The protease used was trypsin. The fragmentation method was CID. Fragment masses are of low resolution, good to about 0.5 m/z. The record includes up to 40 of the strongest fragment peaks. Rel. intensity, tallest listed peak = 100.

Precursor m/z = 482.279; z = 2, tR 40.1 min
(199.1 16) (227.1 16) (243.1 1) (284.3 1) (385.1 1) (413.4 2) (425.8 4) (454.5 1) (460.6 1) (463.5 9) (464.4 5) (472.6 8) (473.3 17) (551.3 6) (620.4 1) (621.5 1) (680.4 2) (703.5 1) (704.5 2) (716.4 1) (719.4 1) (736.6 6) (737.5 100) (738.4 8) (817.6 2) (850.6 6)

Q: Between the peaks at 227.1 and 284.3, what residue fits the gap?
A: Observed difference: 57.2. Matching residue: glycine (G). Residue mass: 57.0.

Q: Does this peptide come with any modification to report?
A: No, none.

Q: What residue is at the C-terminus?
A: Lysine (K)

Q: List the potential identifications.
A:
1. LLGEYQIK | 0.99

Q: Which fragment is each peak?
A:
a2	199.1
b2	227.1
b3	284.3
y7++	425.8
precursor-H2O++	473.3
y4	551.3
y6	737.5
y6 isotope	738.4
b7	817.6
y7	850.6

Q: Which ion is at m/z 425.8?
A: Assignment for m/z 425.8: y7++, i.e. the last 7 residues (LGEYQIK), charge 2+.

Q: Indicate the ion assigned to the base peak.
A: Ion y6 is the peak at m/z 737.5: the last 6 residues (GEYQIK), charge 1+.

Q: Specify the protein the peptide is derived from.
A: tetrahydrofolate synthase (SAMN02745229_01951, A0A1M5Z306, Butyrivibrio fibrisolvens), residues 297 to 304; number of other genes with the same peptide: 1.